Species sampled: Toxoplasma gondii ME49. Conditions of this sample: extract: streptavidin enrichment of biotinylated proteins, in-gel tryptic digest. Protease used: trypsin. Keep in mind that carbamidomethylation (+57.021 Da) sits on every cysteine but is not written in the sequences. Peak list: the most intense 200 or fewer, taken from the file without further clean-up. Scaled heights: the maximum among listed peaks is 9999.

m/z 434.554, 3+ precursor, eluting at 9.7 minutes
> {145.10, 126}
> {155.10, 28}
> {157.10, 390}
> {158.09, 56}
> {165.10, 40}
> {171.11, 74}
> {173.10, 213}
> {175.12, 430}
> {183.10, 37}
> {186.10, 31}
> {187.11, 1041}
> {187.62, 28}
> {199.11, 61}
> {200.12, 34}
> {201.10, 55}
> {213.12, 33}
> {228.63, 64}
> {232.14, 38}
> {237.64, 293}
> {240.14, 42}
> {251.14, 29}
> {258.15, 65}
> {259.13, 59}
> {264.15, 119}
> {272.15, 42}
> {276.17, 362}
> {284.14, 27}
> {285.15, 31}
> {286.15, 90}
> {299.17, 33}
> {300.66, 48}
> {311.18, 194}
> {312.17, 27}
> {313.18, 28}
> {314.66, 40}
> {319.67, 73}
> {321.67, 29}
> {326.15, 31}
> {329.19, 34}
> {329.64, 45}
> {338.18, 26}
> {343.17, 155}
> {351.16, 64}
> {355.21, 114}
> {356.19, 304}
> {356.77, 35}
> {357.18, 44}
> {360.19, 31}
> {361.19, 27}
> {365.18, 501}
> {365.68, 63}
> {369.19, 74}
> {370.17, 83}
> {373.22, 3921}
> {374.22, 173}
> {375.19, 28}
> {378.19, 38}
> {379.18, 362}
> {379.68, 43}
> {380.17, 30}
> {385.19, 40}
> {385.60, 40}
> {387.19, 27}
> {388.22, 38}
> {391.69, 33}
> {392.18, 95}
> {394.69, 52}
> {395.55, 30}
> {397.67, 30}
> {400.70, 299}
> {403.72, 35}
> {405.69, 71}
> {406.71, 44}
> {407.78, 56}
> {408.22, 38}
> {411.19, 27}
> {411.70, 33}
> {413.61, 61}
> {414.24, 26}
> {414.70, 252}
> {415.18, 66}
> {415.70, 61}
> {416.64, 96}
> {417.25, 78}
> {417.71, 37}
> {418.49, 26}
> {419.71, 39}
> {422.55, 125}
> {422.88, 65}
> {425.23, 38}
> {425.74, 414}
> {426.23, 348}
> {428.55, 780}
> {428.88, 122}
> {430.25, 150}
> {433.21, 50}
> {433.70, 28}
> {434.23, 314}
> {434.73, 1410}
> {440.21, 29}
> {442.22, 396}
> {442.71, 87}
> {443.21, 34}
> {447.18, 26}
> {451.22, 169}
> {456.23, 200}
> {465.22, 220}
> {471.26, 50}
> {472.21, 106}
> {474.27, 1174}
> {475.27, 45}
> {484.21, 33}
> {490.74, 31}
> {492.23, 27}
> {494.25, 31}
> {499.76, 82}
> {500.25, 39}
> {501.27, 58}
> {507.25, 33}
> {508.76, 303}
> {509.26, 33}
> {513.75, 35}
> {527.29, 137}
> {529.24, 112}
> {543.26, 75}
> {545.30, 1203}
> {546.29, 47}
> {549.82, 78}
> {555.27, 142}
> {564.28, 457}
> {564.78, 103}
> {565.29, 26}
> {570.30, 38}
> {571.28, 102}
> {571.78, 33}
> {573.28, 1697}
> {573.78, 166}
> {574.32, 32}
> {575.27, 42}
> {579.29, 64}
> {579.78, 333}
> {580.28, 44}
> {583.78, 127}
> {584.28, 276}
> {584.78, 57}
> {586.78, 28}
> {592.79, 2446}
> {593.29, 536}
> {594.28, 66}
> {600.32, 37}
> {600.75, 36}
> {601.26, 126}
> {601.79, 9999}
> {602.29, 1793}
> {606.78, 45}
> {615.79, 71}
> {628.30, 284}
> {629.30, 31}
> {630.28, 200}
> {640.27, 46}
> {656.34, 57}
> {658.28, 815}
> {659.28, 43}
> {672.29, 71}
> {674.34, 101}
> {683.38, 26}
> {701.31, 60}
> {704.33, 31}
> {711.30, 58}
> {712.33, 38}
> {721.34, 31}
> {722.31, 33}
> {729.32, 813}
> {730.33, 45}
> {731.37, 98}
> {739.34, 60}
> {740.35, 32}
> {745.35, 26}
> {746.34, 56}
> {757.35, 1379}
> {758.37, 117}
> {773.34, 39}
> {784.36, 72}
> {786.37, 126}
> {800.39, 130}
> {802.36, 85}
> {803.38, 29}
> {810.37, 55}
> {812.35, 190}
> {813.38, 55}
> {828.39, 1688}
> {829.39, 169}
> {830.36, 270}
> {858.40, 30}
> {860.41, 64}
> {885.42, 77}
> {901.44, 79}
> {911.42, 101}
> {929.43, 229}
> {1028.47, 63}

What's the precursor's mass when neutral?
The value is 1300.640 Da, the product of (m/z − 1.00728) and 3.

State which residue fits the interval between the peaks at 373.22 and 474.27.
The gap equals 101.05 and corresponds to threonine (T), which has a residue mass of 101.05.

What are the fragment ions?
175.12 = y1 | 276.17 = y2 | 373.22 = y3 | 474.27 = y4 | 237.64 = y4 2+ | 545.30 = y5 | 674.34 = y6 | 731.37 = y7 | 860.41 = y8 | 508.76 = y9 2+ | 573.28 = y10 2+ | 601.79 = y11 2+ | 157.10 = b2 | 571.28 = b5 | 286.15 = b5 2+ | 628.30 = b6 | 314.66 = b6 2+ | 757.35 = b7 | 379.18 = b7 2+ | 828.39 = b8 | 414.70 = b8 2+ | 929.43 = b9 | 465.22 = b9 2+ | 513.75 = b10 2+ | 158.09 = y1-NH3 | 356.19 = y3-NH3 | 228.63 = y4-H2O 2+ | 527.29 = y5-H2O | 264.15 = y5-H2O 2+ | 656.34 = y6-H2O | 357.18 = y7-H2O 2+ | 499.76 = y9-H2O 2+ | 500.25 = y9-NH3 2+ | 592.79 = y11-H2O 2+ | 739.34 = b7-H2O | 370.17 = b7-H2O 2+ | 810.37 = b8-H2O | 405.69 = b8-H2O 2+ | 911.42 = b9-H2O | 555.27 = b11-H2O 2+ | 800.39 = a8 | 901.44 = a9 | 428.55 = precursor-H2O 3+ | 199.11 = int TP | 343.17 = int GER | 472.21 = int GERE | 374.22 = y3 M+1 | 379.68 = b7 2+ M+1 | 380.17 = b7 2+ M+2 | 428.88 = precursor-H2O 3+ M+1 | 475.27 = y4 M+1 | 509.26 = y9 2+ M+1 | 573.78 = y10 2+ M+1 | 593.29 = y11-H2O 2+ M+1 | 602.29 = y11 2+ M+1 | 829.39 = b8 M+1

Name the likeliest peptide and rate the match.
VGEREGEATPTR [0.99]

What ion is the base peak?
The m/z 601.79 peak is y11 2+, meaning the last 11 residues (GEREGEATPTR), charge 2+.